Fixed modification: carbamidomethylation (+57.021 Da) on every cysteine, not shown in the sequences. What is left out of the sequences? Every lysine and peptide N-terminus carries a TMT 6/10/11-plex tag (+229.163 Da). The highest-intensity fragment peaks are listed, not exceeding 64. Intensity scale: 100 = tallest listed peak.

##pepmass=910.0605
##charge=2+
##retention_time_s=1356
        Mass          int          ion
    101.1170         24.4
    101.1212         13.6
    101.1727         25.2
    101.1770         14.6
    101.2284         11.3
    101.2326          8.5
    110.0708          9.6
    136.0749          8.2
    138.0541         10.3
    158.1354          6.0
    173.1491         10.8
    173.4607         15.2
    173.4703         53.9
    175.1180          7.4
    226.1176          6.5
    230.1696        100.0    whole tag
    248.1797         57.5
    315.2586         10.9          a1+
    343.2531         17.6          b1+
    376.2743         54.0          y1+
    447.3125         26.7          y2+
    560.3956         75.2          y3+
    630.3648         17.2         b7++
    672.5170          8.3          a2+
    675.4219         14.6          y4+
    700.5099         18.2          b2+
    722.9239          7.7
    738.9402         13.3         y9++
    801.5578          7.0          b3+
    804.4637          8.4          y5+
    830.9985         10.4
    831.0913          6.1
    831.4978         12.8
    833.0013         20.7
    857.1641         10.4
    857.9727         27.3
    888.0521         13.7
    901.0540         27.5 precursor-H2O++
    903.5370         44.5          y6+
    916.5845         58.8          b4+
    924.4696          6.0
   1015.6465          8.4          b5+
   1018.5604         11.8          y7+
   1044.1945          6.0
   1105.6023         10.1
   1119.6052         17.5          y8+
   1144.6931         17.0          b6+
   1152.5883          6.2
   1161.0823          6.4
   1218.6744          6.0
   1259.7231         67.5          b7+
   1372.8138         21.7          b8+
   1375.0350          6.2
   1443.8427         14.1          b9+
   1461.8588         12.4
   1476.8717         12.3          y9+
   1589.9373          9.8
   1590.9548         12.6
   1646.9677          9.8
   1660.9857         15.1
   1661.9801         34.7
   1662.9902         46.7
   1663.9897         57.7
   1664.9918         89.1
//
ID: LKTDVEDLAK [99%]
Modifications: only the fixed ones
Precursor mass error: -0.4 ppm
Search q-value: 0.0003
Protein: Ste24 endopeptidase (CTHT_0065460, G0SG88)
Measured neutral mass: 1818.106 Da
Order not fixed by the main ion series: none

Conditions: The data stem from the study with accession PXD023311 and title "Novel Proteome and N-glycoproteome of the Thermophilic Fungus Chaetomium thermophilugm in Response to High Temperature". Taxonomy: Thermochaetoides thermophila. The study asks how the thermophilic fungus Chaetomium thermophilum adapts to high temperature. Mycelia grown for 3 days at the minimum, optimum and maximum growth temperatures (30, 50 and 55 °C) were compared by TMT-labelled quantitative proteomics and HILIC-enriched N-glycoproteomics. Conditions of this sample: strain: CGMCC 3.17990; material: mycelium; medium: CCM medium; time: 3 days growth; temperature: 30, 50 and 55 °C mixed in one TMT set; fraction: 18. Protein cleavage by trypsin. Note that the data were acquired on Q Exactive Plus with HCD fragmentation.